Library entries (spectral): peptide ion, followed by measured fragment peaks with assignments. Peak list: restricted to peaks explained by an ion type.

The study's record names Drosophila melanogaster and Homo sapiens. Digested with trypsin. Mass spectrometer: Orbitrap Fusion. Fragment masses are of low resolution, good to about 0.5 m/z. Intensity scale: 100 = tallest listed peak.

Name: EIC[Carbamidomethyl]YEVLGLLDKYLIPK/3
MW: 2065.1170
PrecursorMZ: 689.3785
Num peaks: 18
129.05 27 y1-H2O
136.06 31 imm. Y
147.04 17 y1
215.09 68 a2
243.06 14 b2
244.16 100 y2
357.16 31 y3
385.03 25 b3-H2O
495.31 14 y8^2+
580.35 26 y10^2+
633.22 13 y5
636.96 18 y11^2+
686.34 20 y12^2+
717.39 11 b12^2+
751.44 23 y13^2+
832.92 11 y14^2+
989.49 12 y8
1159.71 18 y10
Probability correct: 0.99

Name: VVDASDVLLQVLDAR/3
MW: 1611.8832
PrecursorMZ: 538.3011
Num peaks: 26
171.05 43 a2
175.06 24 y1
199.08 32 b2
229.01 12 y2-NH3
246.10 100 y2
361.11 32 y3
385.11 7 b4
472.19 7 b5
474.19 58 y4
475.09 12 y4 iso1
521.20 16 b10^2+
569.16 14 b6-H2O
573.21 73 y5
574.14 11 y5 iso1
587.11 37 b6
588.07 13 b6 iso1
684.25 29 b13^2+ or y6-NH3
686.15 25 b7
701.23 99 y6
702.25 20 y6 iso1
799.23 20 b8
800.29 8 b8 iso1
814.37 52 y7
815.39 16 y7 iso1
927.41 23 y8
928.42 8 y8 iso1
Probability correct: 0.99